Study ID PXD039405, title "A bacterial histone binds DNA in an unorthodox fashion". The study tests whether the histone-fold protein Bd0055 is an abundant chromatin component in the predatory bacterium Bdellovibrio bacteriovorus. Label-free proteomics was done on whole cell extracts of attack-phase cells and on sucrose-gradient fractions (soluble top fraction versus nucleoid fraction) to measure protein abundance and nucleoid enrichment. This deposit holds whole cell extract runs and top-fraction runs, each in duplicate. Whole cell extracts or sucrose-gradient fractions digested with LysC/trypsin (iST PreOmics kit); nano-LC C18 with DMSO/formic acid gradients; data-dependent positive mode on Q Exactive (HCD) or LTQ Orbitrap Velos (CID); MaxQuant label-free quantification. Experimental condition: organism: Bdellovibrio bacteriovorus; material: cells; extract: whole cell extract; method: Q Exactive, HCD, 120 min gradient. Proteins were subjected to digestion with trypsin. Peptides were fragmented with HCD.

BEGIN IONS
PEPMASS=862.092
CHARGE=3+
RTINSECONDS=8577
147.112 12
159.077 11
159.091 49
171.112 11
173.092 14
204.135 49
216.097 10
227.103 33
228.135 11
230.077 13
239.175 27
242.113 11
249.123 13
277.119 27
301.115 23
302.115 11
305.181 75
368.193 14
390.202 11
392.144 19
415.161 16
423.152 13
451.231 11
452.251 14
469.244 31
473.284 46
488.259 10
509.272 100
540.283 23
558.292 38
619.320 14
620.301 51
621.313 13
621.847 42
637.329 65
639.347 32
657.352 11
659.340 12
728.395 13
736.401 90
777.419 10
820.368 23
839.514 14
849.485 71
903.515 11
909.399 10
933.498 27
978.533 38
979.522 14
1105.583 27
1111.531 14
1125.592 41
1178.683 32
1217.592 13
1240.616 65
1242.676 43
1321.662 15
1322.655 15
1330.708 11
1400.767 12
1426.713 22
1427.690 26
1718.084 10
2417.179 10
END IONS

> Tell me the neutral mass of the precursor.
It comes to 2583.254 Da, via (m/z − 1.00728) × 3.

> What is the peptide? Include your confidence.
1) ATSAGVAVAASNGTWDFELVQGFTGK: secure, 99%

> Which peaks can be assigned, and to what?
509.272 = y5, 736.401 = y7, 305.181 = y3, 849.485 = y8, 1240.616 = y11, 637.329 = y6, 620.301 = y6-NH3, 204.135 = y2, 159.091 = imm. W, 1125.592 = y10, 558.292 = b7, 978.533 = y9, 639.347 = b8-H2O, 469.244 = b6-H2O, 277.119 = int FE, 540.283 = b7-H2O, 1426.713 = y12, 392.144 = int DFE, 619.320 = y6-H2O, 452.251 = y4, 173.092 = b2, 249.123 = int FT, 728.395 = b9, 147.112 = y1, 228.135 = int VQ, 171.112 = int VA, 390.202 = int FEL, 242.113 = b3-H2O, 657.352 = b8, 159.077 = int SA, 302.115 = int WD, 216.097 = int SAG

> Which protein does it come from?
Major outer membrane protein (Bd0427, Q6MQN4, Bdellovibrio bacteriovorus), residues 150 to 175.

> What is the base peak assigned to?
Ion: y5. m/z: 509.272. Corresponds to the last 5 residues (GFTGK), charge 1+.